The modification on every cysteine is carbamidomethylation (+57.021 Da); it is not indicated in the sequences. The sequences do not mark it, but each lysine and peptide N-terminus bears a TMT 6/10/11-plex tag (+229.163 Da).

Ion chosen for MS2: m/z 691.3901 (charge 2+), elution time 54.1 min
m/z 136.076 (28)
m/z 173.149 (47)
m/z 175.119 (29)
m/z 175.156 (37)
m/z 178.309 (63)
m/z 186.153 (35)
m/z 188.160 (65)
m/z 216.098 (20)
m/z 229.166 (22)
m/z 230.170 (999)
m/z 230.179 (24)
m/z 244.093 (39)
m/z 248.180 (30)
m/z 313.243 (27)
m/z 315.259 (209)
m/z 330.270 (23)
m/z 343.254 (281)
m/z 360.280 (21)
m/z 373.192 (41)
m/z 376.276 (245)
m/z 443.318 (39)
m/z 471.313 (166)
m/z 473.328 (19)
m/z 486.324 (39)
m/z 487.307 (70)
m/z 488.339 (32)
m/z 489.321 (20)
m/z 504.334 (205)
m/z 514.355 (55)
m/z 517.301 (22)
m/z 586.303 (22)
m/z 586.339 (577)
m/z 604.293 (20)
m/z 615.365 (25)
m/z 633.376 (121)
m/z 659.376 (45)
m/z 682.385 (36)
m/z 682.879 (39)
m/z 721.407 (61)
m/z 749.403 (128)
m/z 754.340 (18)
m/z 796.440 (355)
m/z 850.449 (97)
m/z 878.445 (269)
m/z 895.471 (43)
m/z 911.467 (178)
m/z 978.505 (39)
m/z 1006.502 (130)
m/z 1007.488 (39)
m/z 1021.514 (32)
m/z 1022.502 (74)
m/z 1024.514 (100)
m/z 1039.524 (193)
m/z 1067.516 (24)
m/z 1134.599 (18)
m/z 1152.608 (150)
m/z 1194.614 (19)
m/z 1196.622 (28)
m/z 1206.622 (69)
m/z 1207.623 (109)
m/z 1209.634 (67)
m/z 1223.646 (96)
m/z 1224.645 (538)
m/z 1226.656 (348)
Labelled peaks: 230.170: tag ion, 586.339: b3, 796.440: y4, 343.254: b1, 878.445: b5, 376.276: y1, 315.259: a1, 504.334: y2, 1039.524: y6, 911.467: y5, 471.313: b2, 1006.502: b6, 749.403: b4, 633.376: y3, 850.449: a5, 1022.502: y6-17, 487.307: y2-17, 721.407: a4, 244.093: QD internal, 443.318: a2, 978.505: a6, 486.324: y2-18, 682.879: p-17^2, 682.385: p-18^2, 1021.514: y6-18, 136.076: immonium Y, 615.365: y3-18, 216.098: QD-28 internal
Putative peptide: LQDYEQK (confidence 99%)
Mods: only the fixed ones | Formula: C56[13C]8H102N12[15N]2O19 | Calculated monoisotopic mass: 1380.7655 Da | Error: +0.1 ppm | Share of listed intensity explained: 66% | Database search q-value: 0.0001 | Precursor neutral mass: 1380.766 Da

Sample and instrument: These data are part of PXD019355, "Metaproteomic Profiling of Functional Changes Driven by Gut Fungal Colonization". Species: Mus musculus. The digesting enzyme was trypsin. Note that the data were acquired on Orbitrap Fusion Lumos with HCD fragmentation.